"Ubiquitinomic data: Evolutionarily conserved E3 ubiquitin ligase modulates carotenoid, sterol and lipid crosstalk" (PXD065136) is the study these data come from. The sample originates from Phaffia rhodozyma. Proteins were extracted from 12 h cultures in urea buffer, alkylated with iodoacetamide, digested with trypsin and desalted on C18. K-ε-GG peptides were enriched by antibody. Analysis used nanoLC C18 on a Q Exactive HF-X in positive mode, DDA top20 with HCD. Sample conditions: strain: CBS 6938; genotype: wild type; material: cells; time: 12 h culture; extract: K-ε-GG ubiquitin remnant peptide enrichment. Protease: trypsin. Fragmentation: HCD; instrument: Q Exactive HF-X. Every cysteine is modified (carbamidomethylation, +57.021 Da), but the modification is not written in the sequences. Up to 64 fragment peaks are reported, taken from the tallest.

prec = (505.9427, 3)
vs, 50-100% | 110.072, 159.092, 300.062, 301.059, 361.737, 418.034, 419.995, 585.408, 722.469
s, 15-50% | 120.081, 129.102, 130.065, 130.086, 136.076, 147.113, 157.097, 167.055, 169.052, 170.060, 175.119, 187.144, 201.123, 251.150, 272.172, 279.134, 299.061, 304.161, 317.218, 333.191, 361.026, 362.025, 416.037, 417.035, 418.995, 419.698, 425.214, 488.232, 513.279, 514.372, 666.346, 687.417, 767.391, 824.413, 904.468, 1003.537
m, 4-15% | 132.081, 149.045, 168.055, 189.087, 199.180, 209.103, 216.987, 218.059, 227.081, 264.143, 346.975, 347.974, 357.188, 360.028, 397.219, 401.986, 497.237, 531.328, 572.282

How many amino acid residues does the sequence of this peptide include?
Residue count: 14.

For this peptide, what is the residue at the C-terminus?
K (lysine).

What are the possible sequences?
1. VGGGK(gg)VGCGVVVWK - 99%

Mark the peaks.
129.10: a2
130.09: y1-NH3
147.11: y1
157.10: b2
159.09: imm(W)
333.19: y2
513.28: b5
531.33: y4
687.42: y6
904.47: y8
1003.54: y9
Probably mixed in: SSIHALLLR/2 at m/z 505.31, with y1 175.12, b4 425.21, y4 514.37, y5 585.41, y6 722.47